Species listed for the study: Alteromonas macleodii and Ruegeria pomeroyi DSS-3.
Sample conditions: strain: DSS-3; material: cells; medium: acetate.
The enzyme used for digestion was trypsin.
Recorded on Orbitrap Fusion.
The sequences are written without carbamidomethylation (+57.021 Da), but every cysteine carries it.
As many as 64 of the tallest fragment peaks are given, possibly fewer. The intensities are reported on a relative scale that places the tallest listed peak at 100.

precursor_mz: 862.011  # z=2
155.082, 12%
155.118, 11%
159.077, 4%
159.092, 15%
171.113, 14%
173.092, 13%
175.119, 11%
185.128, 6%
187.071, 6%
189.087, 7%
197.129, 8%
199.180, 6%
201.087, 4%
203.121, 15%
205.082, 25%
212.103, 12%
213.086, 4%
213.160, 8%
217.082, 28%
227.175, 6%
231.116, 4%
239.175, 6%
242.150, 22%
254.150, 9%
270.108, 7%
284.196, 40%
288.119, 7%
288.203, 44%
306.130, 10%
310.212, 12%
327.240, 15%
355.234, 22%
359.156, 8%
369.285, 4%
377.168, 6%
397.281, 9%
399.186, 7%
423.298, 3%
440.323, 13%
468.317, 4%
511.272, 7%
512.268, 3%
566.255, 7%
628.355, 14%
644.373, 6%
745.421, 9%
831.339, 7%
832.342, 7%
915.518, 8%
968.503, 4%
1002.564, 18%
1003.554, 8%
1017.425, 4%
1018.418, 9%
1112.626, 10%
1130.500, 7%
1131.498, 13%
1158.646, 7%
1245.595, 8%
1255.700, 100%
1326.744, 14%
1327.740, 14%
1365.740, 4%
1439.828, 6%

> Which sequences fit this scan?
GLLLAPGVSGITGLADLR
Certainty: 99%

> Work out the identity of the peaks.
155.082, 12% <?>
155.118, 11% <?>
159.077, 4% <?>
159.092, 15% <?>
171.113, 14% <b2+>
173.092, 13% <?>
175.119, 11% <y1+>
185.128, 6% <?>
187.071, 6% <?>
189.087, 7% <?>
197.129, 8% <?>
199.180, 6% <?>
201.087, 4% <?>
203.121, 15% <?>
205.082, 25% <?>
212.103, 12% <?>
213.086, 4% <?>
213.160, 8% <?>
217.082, 28% <?>
227.175, 6% <?>
231.116, 4% <?>
239.175, 6% <?>
242.150, 22% <internal-GLA>
254.150, 9% <internal-PGV>
270.108, 7% <?>
284.196, 40% <b3+>
288.119, 7% <?>
288.203, 44% <y2+>
306.130, 10% <?>
310.212, 12% <?>
327.240, 15% <?>
355.234, 22% <?>
359.156, 8% <?>
369.285, 4% <a4+>
377.168, 6% <?>
397.281, 9% <b4+>
399.186, 7% <?>
423.298, 3% <?>
440.323, 13% <a5+>
468.317, 4% <b5+>
511.272, 7% <?>
512.268, 3% <?>
566.255, 7% <?>
628.355, 14% <y13++>
644.373, 6% <y6+>
745.421, 9% <y7+>
831.339, 7% <?>
832.342, 7% <?>
915.518, 8% <y9+>
968.503, 4% <?>
1002.564, 18% <y10+>
1003.554, 8% <?>
1017.425, 4% <?>
1018.418, 9% <?>
1112.626, 10% <?>
1130.500, 7% <?>
1131.498, 13% <?>
1158.646, 7% <y12+>
1245.595, 8% <?>
1255.700, 100% <y13+>
1326.744, 14% <y14+>
1327.740, 14% <y14+ 13C>
1365.740, 4% <?>
1439.828, 6% <y15+>

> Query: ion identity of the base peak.
The m/z 1255.700 peak is y13+, meaning the last 13 residues (PGVSGITGLADLR), charge 1+.